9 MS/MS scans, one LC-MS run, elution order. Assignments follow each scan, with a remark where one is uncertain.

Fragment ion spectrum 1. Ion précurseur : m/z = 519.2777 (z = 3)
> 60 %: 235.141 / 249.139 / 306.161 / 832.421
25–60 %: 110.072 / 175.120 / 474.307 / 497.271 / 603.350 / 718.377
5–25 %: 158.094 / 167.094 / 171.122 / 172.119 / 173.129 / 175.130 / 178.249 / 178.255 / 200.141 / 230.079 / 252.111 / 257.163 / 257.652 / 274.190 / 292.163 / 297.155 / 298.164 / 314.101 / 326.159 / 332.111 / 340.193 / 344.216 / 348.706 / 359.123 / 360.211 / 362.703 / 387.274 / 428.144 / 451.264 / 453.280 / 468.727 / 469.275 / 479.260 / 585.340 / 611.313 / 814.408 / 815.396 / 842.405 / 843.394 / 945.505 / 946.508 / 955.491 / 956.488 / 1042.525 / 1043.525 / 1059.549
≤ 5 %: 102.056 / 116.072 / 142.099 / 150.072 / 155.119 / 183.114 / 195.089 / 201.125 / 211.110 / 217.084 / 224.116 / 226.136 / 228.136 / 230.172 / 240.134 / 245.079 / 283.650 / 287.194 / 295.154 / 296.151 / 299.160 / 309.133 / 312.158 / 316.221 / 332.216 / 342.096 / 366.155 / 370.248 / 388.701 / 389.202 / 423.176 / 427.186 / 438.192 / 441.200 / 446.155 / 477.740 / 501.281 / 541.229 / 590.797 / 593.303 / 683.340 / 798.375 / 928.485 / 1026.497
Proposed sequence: [TMT6plex]-GGH[Oxidation]NLNDESLVR
Est. probability: 0.70
Close rivals: n/a
Annotation: 175.120 y1 | 274.190 y2 | 387.274 y3 | 474.307 y4 | 603.350 y5 | 718.377 y6 | 832.421 y7 | 945.505 y8 | 1059.549 y9 | 287.194 b1 | 344.216 b2 | 497.271 b3 | 249.139 b3²⁺ | 611.313 b4 | 306.161 b4²⁺ | 362.703 b5²⁺ | 158.094 y1-NH3 | 257.163 y2-NH3 | 370.248 y3-NH3 | 585.340 y5-H2O | 814.408 y7-H2O | 815.396 y7-NH3 | 928.485 y8-NH3 | 1042.525 y9-NH3 | 479.260 b3-H2O | 240.134 b3-H2O²⁺ | 593.303 b4-H2O | 297.155 b4-H2O²⁺ | 468.727 b7-NH3²⁺ | 316.221 a2 | 469.275 a3 | 173.129 int(SL-CO) | 183.114 int(SL-H2O) | 200.141 int(NL-CO) | 201.125 int(SL) | 217.084 int(ES) | 228.136 int(NL) | 230.079 int(ND) | 245.079 int(DE) | 314.101 int(DES-H2O) | 332.111 int(DES) | 359.123 int(NDE) | 446.155 int(NDES) | 102.056 imm E | 110.072 imm H | 230.172 whole tag | 946.508 y8+i | 1043.525 y9-NH3+i

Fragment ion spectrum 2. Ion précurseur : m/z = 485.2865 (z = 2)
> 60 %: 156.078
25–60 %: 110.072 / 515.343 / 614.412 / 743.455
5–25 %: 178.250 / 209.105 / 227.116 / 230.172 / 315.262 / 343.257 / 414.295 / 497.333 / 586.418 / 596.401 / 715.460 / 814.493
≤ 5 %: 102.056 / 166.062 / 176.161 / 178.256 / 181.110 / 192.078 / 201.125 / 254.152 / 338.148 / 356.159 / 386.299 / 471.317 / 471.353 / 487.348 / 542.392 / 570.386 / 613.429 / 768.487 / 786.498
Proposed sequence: [TMT6plex]-IATVEAH
Est. probability: 0.99
Close rivals: n/a
Elemental formula: C40[13C]4H73N10[15N]O13; Theoretical neutral mass: 968.5494 Da; Matched intensity: 94%; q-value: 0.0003; Organism: Desulfitobacterium hafniense; Specificity: one end was not made by the enzyme
Annotation: 156.078 y1 | 227.116 y2 | 356.159 y3 | 343.257 b1 | 414.295 b2 | 515.343 b3 | 614.412 b4 | 743.455 b5 | 814.493 b6 | 209.105 y2-H2O | 338.148 y3-H2O | 497.333 b3-H2O | 596.401 b4-H2O | 315.262 a1 | 386.299 a2 | 487.348 a3 | 586.418 a4 | 715.460 a5 | 786.498 a6 | 201.125 int(TV) | 102.056 imm E | 110.072 imm H | 230.172 whole tag

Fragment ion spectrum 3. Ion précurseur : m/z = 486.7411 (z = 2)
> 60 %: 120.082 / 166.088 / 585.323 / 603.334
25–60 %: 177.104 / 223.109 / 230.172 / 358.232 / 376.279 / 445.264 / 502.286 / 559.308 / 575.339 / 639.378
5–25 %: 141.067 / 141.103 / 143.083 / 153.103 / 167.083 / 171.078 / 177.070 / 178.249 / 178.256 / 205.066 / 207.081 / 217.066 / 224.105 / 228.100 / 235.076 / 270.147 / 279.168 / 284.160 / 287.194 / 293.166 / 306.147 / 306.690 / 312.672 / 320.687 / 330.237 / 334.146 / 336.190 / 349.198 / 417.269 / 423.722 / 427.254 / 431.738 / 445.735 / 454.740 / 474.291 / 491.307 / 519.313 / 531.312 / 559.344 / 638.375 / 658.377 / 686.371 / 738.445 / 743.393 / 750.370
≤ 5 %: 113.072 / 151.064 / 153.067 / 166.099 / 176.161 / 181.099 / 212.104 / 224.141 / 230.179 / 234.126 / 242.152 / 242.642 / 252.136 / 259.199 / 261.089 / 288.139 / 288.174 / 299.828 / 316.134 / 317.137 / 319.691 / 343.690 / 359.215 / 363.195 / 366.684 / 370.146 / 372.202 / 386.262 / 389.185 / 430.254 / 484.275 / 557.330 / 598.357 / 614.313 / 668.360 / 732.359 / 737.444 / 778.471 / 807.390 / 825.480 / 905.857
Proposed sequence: [TMT6plex]-GASGTM[Oxidation]GF
Est. probability: 0.99
Close rivals: n/a
Elemental formula: C38[13C]4H66N9[15N]O14S; Theoretical neutral mass: 971.4585 Da; Matched intensity: 55%; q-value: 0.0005; Organism: Desulfitobacterium hafniense; Specificity: one end was not made by the enzyme
Annotation: 166.088 y1 | 223.109 y2 | 370.146 y3 | 287.194 b1 | 358.232 b2 | 445.264 b3 | 502.286 b4 | 603.334 b5 | 750.370 b6 | 807.390 b7 | 306.147 y3-CH4SO | 427.254 b3-H2O | 484.275 b4-H2O | 585.323 b5-H2O | 686.371 b6-CH4SO | 732.359 b6-H2O | 743.393 b7-CH4SO | 259.199 a1 | 330.237 a2 | 417.269 a3 | 474.291 a4 | 575.339 a5 | 454.740 p-CH4SO²⁺ | 177.070 int(M[Oxidation]G-CO) | 205.066 int(M[Oxidation]G) | 120.082 imm F | 230.172 whole tag

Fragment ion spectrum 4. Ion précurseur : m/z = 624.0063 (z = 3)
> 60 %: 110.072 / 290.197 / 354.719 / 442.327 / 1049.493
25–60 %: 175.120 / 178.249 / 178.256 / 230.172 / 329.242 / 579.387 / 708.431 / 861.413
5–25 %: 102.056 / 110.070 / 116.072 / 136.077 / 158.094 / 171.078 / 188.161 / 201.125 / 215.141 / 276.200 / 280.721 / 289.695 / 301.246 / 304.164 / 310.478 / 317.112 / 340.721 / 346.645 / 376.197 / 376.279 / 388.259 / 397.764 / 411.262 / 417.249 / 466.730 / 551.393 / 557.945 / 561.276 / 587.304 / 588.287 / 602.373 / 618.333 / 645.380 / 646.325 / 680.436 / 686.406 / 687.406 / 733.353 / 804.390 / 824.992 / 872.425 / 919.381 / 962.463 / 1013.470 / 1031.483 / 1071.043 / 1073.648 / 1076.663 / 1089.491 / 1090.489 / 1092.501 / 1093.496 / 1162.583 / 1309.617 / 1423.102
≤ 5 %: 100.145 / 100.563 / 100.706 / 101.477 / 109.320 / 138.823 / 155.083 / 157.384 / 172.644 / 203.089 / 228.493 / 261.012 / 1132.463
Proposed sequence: [TMT6plex]-VLHEISTGASNDLER
Est. probability: 0.99
Close rivals: n/a
Elemental formula: C76[13C]4H133N22[15N]O28; Theoretical neutral mass: 1868.9795 Da; Matched intensity: 64%; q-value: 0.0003; Organism: Desulfitobacterium hafniense; Specificity: one end was not made by the enzyme
Annotation: 175.120 y1 | 304.164 y2 | 417.249 y3 | 646.325 y5 | 733.353 y6 | 804.390 y7 | 861.413 y8 | 962.463 y9 | 1049.493 y10 | 1162.583 y11 | 329.242 b1 | 442.327 b2 | 579.387 b3 | 290.197 b3²⁺ | 708.431 b4 | 354.719 b4²⁺ | 411.262 b5²⁺ | 158.094 y1-NH3 | 1031.483 y10-H2O | 301.246 a1 | 551.393 a3 | 680.436 a4 | 618.333 p-NH3³⁺ | 201.125 int(IS) | 317.112 int(SND) | 102.056 imm E | 110.072 imm H | 230.172 whole tag

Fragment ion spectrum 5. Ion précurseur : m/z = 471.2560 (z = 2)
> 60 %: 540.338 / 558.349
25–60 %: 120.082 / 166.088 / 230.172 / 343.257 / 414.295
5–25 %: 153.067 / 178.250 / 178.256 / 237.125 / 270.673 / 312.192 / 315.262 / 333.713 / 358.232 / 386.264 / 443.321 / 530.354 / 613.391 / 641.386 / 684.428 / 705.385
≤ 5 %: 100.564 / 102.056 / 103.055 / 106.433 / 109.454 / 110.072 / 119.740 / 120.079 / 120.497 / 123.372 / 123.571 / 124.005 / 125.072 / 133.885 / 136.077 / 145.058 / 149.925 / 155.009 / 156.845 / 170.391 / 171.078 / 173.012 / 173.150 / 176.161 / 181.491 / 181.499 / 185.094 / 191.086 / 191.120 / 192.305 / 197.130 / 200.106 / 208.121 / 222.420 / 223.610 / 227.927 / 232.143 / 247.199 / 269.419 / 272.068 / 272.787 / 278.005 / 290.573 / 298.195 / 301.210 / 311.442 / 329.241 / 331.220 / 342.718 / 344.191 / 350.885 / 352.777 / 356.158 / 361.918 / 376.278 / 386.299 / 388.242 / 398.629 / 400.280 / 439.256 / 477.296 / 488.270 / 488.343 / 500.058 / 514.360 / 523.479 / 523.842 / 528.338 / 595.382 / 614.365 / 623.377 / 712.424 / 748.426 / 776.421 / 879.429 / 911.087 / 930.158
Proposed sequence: [TMT6plex]-IAGSM[Oxidation]AF
Est. probability: 0.90
Close rivals: n/a
Elemental formula: C39[13C]4H69N8[15N]O12S; Theoretical neutral mass: 940.4891 Da; Matched intensity: 67%; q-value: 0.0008; Organism: Desulfitobacterium hafniense; Specificity: one end was not made by the enzyme
Annotation: 166.088 y1 | 237.125 y2 | 343.257 b1 | 414.295 b2 | 558.349 b4 | 705.385 b5 | 776.421 b6 | 540.338 b4-H2O | 641.386 b5-CH4SO | 712.424 b6-CH4SO | 315.262 a1 | 386.299 a2 | 443.321 a3 | 530.354 a4 | 748.426 a6 | 439.256 p-CH4SO²⁺ | 120.082 imm F | 230.172 whole tag

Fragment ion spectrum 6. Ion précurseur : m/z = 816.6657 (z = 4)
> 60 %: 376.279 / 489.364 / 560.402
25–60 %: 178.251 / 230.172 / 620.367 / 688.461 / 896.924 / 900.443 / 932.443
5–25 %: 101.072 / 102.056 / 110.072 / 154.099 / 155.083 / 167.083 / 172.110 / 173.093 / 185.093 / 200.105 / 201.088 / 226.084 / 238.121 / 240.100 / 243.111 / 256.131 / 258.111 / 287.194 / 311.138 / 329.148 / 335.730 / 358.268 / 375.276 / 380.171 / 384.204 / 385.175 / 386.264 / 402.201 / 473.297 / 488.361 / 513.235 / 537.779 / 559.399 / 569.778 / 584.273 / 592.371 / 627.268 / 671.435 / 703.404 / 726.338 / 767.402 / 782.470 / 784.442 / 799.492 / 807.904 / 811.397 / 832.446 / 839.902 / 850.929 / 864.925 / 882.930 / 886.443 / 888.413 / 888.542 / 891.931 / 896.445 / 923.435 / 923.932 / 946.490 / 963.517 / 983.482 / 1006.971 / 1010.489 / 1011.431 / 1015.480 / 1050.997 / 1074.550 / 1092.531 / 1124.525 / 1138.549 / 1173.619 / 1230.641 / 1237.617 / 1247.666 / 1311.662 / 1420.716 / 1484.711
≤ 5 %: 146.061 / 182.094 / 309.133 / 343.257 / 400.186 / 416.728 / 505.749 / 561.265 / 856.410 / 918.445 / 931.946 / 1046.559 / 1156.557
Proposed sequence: [TMT6plex]-GVSFM[Oxidation]ENQVGW[Trp->Kynurenin]HGNAPSAEQAEQALK[TMT6plex]
Est. probability: 0.85
Close rivals: n/a
Elemental formula: C135[13C]8H221N37[15N]2O46S; Theoretical neutral mass: 3262.6083 Da; Matched intensity: 74%; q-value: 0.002; Organism: Desulfitobacterium hafniense
Annotation: 376.279 y1 | 489.364 y2 | 560.402 y3 | 688.461 y4 | 888.542 y6 | 287.194 b1 | 386.264 b2 | 473.297 b3 | 620.367 b4 | 767.402 b5 | 896.445 b6 | 1010.489 b7 | 1138.549 b8 | 1237.617 b9 | 1484.711 b11 | 811.397 b12²⁺ | 839.902 b13²⁺ | 896.924 b14²⁺ | 932.443 b15²⁺ | 1124.525 b19²⁺ | 671.435 y4-NH3 | 799.492 y5-H2O | 703.404 b5-CH4SO | 832.446 b6-CH4SO | 946.490 b7-CH4SO | 1074.550 b8-CH4SO | 1173.619 b9-CH4SO | 1230.641 b10-CH4SO | 1420.716 b11-CH4SO | 888.413 b14-NH3²⁺ | 923.435 b15-H2O²⁺ | 923.932 b15-NH3²⁺ | 1015.480 b17-H2O²⁺ | 1050.997 b18-H2O²⁺ | 358.268 a2 | 592.371 a4 | 167.083 int(PS-H2O) | 172.110 int(QA-CO) | 173.093 int(AE-CO) | 185.093 int(PS) | 200.105 int(QA) | 201.088 int(AE) | 238.121 int(APS-H2O) | 240.100 int(EQ-H2O) | 243.111 int(NQ) | 256.131 int(APS) | 258.111 int(EQ) | 309.133 int(HGN) | 311.138 int(AEQ-H2O) | 329.148 int(AEQ) | 380.171 int(HGNA) | 385.175 int(PSAE) | 400.186 int(AEQA) | 513.235 int(PSAEQ) | 584.273 int(PSAEQA) | 101.072 imm Q | 102.056 imm E | 110.072 imm H | 230.172 whole tag

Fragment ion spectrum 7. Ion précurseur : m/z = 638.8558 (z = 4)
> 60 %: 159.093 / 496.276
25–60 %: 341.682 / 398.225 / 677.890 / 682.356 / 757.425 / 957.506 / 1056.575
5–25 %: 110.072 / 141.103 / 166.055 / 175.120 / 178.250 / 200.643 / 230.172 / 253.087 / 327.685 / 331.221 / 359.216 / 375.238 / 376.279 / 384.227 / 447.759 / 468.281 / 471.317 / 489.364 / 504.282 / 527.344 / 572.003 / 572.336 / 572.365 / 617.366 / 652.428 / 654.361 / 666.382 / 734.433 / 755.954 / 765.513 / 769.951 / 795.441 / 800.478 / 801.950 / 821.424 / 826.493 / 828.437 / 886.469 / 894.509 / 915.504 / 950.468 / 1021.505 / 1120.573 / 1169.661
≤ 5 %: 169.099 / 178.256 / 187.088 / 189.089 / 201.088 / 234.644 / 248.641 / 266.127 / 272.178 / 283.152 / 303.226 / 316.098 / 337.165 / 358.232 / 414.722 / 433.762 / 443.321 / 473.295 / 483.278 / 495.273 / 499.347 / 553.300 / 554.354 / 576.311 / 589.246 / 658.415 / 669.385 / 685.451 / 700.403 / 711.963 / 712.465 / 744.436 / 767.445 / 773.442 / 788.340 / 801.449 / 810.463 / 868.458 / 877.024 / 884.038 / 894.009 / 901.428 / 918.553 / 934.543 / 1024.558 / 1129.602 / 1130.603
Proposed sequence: [TMT6plex]-TPVPEK[TMT6plex]EDLALLAQHQASM[Oxidation]
Est. probability: 0.90
Close rivals: n/a
Elemental formula: C106[13C]8H188N26[15N]2O35S; Theoretical neutral mass: 2551.3722 Da; Matched intensity: 15%; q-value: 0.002; Organism: Desulfitobacterium hafniense; Specificity: one end was not made by the enzyme
Annotation: 166.055 y1 | 253.087 y2 | 589.246 y5 | 788.340 y7 | 901.428 y8 | 331.221 b1 | 527.344 b3 | 677.890 b8²⁺ | 734.433 b9²⁺ | 769.951 b10²⁺ | 826.493 b11²⁺ | 918.553 b13²⁺ | 767.445 b17³⁺ | 189.089 y2-CH4SO | 303.226 a1 | 499.347 a3 | 110.072 imm H | 230.172 whole tag

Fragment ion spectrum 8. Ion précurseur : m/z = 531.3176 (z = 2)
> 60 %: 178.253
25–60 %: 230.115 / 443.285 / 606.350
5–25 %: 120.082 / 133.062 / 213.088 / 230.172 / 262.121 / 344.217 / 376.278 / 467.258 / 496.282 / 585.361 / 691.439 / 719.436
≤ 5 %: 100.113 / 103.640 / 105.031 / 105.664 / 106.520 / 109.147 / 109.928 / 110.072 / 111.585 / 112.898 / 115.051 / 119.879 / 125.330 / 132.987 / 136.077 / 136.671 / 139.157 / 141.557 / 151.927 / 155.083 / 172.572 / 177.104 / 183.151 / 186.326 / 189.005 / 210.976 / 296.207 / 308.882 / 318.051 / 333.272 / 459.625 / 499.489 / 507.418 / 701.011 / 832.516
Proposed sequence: [TMT6plex]-NVYILPN
Est. probability: 0.98
Close rivals: n/a
Elemental formula: C47[13C]4H81N10[15N]O13; Theoretical neutral mass: 1060.6120 Da; Matched intensity: 43%; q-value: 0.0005; Organism: Desulfitobacterium hafniense; Specificity: one end was not made by the enzyme
Annotation: 133.062 y1 | 230.115 y2 | 344.217 b1 | 443.285 b2 | 606.350 b3 | 719.436 b4 | 832.516 b5 | 115.051 y1-H2O | 213.088 y2-NH3 | 691.439 a4 | 136.077 imm Y | 230.172 whole tag

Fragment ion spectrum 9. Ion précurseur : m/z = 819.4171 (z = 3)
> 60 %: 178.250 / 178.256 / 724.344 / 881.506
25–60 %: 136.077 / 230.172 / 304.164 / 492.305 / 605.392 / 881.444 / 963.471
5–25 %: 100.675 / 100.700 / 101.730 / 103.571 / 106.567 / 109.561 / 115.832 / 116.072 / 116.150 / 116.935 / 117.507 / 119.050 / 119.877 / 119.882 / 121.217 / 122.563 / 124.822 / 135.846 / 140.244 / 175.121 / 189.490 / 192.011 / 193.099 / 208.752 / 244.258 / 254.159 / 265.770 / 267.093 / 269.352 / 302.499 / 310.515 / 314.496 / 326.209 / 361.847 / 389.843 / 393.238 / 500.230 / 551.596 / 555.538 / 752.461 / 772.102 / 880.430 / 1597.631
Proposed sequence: [TMT6plex]-YVLFEYGTGAVM[Oxidation]GVPAHDER
Est. probability: 0.90
Close rivals: n/a
Elemental formula: C108[13C]4H167N26[15N]O33S; Theoretical neutral mass: 2455.2045 Da; Matched intensity: 39%; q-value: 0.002; Organism: Desulfitobacterium hafniense; Specificity: one end was not made by the enzyme
Annotation: 175.121 y1 | 304.164 y2 | 724.344 y6 | 880.430 y8 | 393.238 b1 | 492.305 b2 | 605.392 b3 | 752.461 b4 | 881.506 b5 | 963.471 y9-CH4SO | 136.077 imm Y | 230.172 whole tag

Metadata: Organism(s): Desulfitobacterium hafniense DCB-2. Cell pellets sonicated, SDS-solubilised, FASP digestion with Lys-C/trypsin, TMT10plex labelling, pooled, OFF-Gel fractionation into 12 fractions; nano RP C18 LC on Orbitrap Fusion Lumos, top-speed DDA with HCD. For digestion, trypsin was used. The measurements used Orbitrap Fusion Lumos as the mass spectrometer and HCD for fragmentation.